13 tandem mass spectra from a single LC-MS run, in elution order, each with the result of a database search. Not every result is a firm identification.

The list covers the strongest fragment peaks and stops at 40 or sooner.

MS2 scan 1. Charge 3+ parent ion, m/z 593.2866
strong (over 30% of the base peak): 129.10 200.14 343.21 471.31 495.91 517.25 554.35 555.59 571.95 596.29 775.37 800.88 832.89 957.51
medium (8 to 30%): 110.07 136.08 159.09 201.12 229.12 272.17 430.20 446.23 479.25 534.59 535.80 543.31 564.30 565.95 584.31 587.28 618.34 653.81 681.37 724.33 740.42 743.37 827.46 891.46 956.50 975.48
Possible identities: {"LDDKDHYSWM[+15.9949]KAPR": "99%"}
Fragment matches:
571.95,precursor-CH4SO^3
832.89,y13^2
471.31,y4
517.25,y12^3
343.21,y3
775.37,y12^2
800.88,y13-CH4SO^2
200.14,internal-KA
596.29,y9^2
555.59,y13^3
554.35,y5-CH4SO
587.28,b5
891.46,y7
272.17,y2
743.37,y12-CH4SO^2
446.23,y7^2
724.33,b6
136.08,imm(Y)
201.12,a2
653.81,y10^2
827.46,y7-CH4SO
110.07,imm(H)
618.34,y5
740.42,y6-CH4SO
229.12,b2
564.30,y9-CH4SO^2
159.09,imm(W)

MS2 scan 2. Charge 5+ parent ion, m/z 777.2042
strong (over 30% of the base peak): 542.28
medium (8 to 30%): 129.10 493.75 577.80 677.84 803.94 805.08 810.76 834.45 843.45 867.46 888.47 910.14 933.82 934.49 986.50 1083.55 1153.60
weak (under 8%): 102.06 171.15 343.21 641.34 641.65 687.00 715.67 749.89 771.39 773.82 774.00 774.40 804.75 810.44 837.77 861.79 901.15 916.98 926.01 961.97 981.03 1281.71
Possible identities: {"VVFERQEPPAKPVEPEKPDAANVAEAPPSDESKPAR": "90%"}
Fragment matches:
542.28,y10^2
986.50,y9
1083.55,y10
888.47,b7
910.14,b25^3
933.82,b26^3
677.84,y13^2
843.45,b23^3
1153.60,b10
493.75,y9^2
803.94,b14^2
577.80,y11^2
981.03,b17^2
1281.71,b11
916.98,b16^2
343.21,y3
810.44,b22^3
171.15,a2
102.06,imm(E)

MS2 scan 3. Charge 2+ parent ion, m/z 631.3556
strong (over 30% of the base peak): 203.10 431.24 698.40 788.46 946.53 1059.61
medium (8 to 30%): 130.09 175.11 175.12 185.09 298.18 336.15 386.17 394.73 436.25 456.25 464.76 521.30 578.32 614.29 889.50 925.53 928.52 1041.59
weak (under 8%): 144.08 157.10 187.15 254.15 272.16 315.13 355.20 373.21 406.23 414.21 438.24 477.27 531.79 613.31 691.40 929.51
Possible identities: {"TTIGTPLTASATK": "99%"}
Fragment matches:
788.46,y8
946.53,y10
203.10,b2
1059.61,y11
298.18,b3-H2O
185.09,b2-H2O
889.50,y9
928.52,y10-H2O
175.11,a2
130.09,y1-NH3
394.73,y8^2
521.30,y11-H2O^2
464.76,y10-H2O^2
436.25,y9-H2O^2
578.32,y6
1041.59,y11-H2O
456.25,b5-H2O
477.27,y5
406.23,y4
272.16,internal-TIG
373.21,b4
254.15,internal-TIG-H2O
691.40,y7
355.20,b4-H2O

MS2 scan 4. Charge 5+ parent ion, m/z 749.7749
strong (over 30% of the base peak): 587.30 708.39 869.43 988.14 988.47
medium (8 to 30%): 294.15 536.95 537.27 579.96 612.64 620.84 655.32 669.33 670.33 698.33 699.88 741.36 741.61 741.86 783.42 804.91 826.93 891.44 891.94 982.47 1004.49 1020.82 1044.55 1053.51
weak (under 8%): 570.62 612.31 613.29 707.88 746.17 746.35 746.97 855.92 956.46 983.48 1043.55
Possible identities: {"AARPHLEHQRPAEDEPEEPARETVTDPVPWER": "60%"}
Fragment matches:
988.47,b26^3 M+1
587.30,y4
988.14,b26^3
869.43,b15^2
783.42,y6
294.15,y4^2
826.93,y14^2
579.96,b15^3
982.47,b17^2
669.33,y5-NH3
804.91,b14^2
891.94,y15^2 M+1
1053.51,b28^3
536.95,b14^3
1004.49,y17^2
612.64,b16^3 M+1
891.44,y15^2
698.33,b18^3
655.32,b17^3
612.31,b16^3
746.35,precursor-NH3^5
746.17,precursor-H2O^5

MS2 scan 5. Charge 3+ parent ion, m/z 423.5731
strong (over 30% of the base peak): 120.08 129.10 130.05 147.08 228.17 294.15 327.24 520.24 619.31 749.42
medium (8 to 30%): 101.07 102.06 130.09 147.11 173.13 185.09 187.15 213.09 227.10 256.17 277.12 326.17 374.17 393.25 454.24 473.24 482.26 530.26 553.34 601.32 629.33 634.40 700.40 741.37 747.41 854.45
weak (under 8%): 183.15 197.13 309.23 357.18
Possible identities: {"TVTILGDVAHSR": "60%"}
Fragment matches:
173.13,a2
854.45,y8
741.37,y7
Looks chimeric with: VKVPEFQ/2 at m/z 423.74, with y1 147.08, b2 228.17, y2 294.15, b3 327.24, y4 520.24, b5 553.34, y5 619.31, b6 700.40, y6 747.41

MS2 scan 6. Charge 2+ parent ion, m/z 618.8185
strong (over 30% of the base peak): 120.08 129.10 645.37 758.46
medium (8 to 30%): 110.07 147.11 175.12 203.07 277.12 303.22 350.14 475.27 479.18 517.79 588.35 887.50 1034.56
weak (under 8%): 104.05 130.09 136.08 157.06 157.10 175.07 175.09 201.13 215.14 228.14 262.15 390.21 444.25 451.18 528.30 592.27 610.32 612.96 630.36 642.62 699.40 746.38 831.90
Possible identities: {"SDFELGLGDRK": "99%"}
Fragment matches:
645.37,y6
120.08,imm(F)
758.46,y7
129.10,y1-H2O
475.27,y4
517.79,y9^2
887.50,y8
350.14,b3
479.18,b4
277.12,internal-FE
588.35,y5
303.22,y2
203.07,b2
147.11,y1
1034.56,y9
228.14,internal-GLG
390.21,internal-FEL
610.32,precursor-NH3^2
175.07,a2
451.18,a4
592.27,b5
444.25,y8^2
130.09,y1-NH3

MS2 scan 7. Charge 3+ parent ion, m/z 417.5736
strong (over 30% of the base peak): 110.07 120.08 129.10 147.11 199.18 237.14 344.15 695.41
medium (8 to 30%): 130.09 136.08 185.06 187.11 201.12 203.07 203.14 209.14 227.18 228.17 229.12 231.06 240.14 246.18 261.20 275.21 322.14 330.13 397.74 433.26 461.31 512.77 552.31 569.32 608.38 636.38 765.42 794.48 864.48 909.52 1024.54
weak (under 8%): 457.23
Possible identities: {"ILDDVSFSVKK": "99%"}
Fragment matches:
695.41,y6
129.10,y1-H2O
199.18,a2
147.11,y1
120.08,imm(F)
344.15,internal-LDD
608.38,y5
512.77,y9^2
1024.54,y9
461.31,y4
275.21,y2
794.48,y7
231.06,internal-DD
187.11,internal-VS
130.09,y1-NH3
569.32,y10^2
201.12,internal-LD-CO
229.12,internal-LD
227.18,b2
203.07,internal-DD-CO
330.13,internal-DDV
228.17,internal-VK
322.14,internal-SFS
397.74,y7^2
457.23,b4

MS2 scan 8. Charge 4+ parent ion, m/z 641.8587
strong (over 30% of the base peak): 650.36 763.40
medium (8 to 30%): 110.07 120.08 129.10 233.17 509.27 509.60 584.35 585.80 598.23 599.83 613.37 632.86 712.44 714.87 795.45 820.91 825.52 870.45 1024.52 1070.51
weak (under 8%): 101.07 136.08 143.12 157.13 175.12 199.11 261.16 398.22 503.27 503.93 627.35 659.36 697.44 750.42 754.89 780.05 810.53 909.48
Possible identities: {"LKQGLTAIVDPETGARPFTSVHAR": "90%"}
Fragment matches:
763.40,y14^2
650.36,y12^2
820.91,y15^2
509.60,y14^3 M+1
870.45,y16^2
509.27,y14^3
712.44,b7
714.87,y13^2
825.52,b8
120.08,imm(F)
599.83,y11^2
110.07,imm(H)
175.12,y1
754.89,y14-NH3^2
101.07,imm(Q)

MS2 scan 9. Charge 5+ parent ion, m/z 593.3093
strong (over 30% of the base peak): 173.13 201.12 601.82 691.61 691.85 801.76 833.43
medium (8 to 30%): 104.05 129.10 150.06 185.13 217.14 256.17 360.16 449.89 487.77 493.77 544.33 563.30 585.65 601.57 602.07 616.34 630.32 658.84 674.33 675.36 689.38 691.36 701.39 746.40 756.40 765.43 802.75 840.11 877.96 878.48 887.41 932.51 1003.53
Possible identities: {"TVMIDPGHGGKDPGAQGLSGLTEKDVNLR": "90%"}
Fragment matches:
173.13,a2
201.12,b2
801.76,y24^3
616.34,y5
756.40,y14-H2O^2
585.65,y17^3
701.39,y13^2
840.11,y25^3
104.05,imm(M)
765.43,y14^2
487.77,y8^2
360.16,internal-MID

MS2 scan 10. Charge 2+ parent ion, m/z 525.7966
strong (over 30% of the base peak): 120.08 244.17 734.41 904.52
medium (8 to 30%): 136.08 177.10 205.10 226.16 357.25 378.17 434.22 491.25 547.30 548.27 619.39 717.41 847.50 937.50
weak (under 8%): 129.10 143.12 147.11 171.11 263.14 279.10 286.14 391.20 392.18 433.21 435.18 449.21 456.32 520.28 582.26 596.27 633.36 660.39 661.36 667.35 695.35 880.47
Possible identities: {"LGYGILGMAR": "90%"}
Fragment matches:
547.30,y5
717.41,y7
136.08,imm(Y)
937.50,y9
434.22,y4
143.12,a2
880.47,y8
660.39,y6
171.11,b2
391.20,b4
Looks chimeric with: FGIDYVIPK/2 at m/z 526.30, with y1 147.11, b2 205.10, y2 244.17, y3 357.25, b4 433.21, y4 456.32, b5 596.27, y5 619.39, b6 695.35, y6 734.41, y7 847.50, y8 904.52

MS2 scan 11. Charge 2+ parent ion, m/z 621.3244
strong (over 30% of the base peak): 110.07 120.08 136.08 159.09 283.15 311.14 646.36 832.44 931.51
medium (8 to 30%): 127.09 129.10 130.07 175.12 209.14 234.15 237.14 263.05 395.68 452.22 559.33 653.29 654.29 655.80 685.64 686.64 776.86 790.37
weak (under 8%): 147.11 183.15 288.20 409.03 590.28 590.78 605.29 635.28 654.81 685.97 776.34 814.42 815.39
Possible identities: {"FYVWSAAELR": "99%"}
Fragment matches:
832.44,y7
283.15,a2
646.36,y6
931.51,y8
311.14,b2
159.09,imm(W)
120.08,imm(F)
136.08,imm(Y)
559.33,y5
175.12,y1
288.20,y2
814.42,y7-H2O

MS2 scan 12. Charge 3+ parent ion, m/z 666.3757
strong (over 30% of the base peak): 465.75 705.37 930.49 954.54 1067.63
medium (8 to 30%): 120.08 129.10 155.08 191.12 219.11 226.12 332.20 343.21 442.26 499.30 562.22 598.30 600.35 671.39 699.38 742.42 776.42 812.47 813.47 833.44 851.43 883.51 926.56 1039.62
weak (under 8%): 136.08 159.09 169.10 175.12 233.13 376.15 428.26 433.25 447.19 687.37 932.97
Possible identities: {"TVNRLDLAALPGAPGFAWK": "90%"}
Fragment matches:
954.54,b9
930.49,y9
465.75,y9^2
705.37,y6
1067.63,b10
883.51,b8
219.11,internal-FA
833.44,y8
120.08,imm(F)
155.08,internal-PG
671.39,a6
191.12,internal-FA-CO
226.12,internal-PGA
812.47,b7
699.38,b6
442.26,b8^2
129.10,y1-H2O
776.42,y7
433.25,b8-H2O^2
169.10,internal-AP
159.09,imm(W)

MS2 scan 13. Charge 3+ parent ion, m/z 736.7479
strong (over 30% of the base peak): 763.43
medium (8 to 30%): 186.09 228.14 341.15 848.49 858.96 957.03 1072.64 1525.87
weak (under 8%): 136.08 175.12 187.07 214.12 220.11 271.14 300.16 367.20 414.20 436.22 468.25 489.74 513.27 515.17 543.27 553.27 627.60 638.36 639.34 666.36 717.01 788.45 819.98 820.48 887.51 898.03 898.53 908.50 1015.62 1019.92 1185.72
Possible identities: {"GEINVGIPGADIGKVVAQLMAR": "99%"}
Fragment matches:
763.43,y15^2
848.49,y17^2
341.15,internal-PGAD
1072.64,y10
1525.87,y15
228.14,internal-IN
788.45,y7
187.07,b2
666.36,b7-NH3
898.53,y18^2 M+1
820.48,y16^2 M+1
887.51,y8
1185.72,y11
553.27,b6-NH3
214.12,internal-NV
271.14,internal-NVG
414.20,b4
908.50,b10
898.03,y18^2
819.98,y16^2
300.16,b3
175.12,y1
1015.62,y9
513.27,b5

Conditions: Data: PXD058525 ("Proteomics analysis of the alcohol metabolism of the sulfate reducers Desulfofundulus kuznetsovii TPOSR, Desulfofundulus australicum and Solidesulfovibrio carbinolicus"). Protease: trypsin. The instrument in this experiment was Orbitrap Exploris 480; ions were fragmented by HCD.